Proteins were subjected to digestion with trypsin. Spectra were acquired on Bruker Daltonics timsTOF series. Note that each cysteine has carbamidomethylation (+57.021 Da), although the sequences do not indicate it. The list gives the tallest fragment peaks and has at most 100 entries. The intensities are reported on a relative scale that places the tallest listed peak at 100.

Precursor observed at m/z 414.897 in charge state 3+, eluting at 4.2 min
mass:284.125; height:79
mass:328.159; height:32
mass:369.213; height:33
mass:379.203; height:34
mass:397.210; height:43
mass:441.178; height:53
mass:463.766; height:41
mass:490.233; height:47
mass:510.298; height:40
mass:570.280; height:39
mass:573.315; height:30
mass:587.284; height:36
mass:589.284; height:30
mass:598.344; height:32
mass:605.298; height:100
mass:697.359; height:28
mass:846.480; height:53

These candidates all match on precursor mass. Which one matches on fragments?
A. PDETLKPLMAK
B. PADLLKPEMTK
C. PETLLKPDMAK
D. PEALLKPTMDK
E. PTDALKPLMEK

B, that is, PADLLKPEMTK. Matched b and y ions per candidate: 1 for A, 7 for B, 1 for C, 1 for D and 1 for E.

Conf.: 0.99
Interpreted peaks:
284.125 b3
369.213 a4
379.203 y3
397.210 b4
490.233 y4-H2O
510.298 b5
573.315 y10++
587.284 y5-H2O
605.298 y5
846.480 y7